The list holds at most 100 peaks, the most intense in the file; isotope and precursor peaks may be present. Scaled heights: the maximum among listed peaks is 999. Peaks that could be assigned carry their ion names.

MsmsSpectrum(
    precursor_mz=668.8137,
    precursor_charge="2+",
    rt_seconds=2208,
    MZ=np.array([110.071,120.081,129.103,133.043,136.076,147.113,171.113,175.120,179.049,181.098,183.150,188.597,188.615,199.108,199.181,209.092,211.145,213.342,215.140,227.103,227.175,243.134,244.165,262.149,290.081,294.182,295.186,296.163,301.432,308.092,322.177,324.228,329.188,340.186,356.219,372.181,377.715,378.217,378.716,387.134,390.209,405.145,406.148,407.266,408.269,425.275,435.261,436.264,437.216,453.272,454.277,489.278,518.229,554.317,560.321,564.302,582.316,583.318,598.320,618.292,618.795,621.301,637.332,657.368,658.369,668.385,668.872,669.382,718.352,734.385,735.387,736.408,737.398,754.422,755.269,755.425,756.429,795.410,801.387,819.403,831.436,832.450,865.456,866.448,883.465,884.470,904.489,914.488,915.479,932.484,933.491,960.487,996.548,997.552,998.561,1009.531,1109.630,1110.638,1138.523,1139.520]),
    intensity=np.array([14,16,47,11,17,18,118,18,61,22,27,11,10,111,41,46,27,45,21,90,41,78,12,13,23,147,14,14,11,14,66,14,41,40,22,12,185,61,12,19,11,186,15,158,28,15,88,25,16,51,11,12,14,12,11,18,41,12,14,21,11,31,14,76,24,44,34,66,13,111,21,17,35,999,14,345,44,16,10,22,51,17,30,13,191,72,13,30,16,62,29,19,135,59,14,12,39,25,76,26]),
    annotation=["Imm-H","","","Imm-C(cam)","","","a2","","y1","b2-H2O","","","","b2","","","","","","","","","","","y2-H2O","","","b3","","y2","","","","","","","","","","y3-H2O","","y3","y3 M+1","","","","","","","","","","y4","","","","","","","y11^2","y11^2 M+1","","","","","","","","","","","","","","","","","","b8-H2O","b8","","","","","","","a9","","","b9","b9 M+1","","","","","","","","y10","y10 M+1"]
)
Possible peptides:
1. TPPSLDHALPEC(cam) (prob. 0.99)
Modified residues: carbamidomethylation on C12
Calculated mass: 1335.6129 Da
Matched intensity: 17%
Bond coverage: 7 of 11
From protein: Zinc transporter 7 (slc30a7, A5PMX1)
Observed mass: 1335.613 Da
Peptide ends: one end was not made by the enzyme
Stretches of unproven order: S4-A8

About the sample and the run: The sample originates from Danio rerio. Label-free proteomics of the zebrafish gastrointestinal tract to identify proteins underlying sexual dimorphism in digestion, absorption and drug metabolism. Recorded for this sample: material: gastrointestinal tract. Proteolysis: trypsin. The fragmentation method was HCD, and the measurements were made on Q Exactive HF.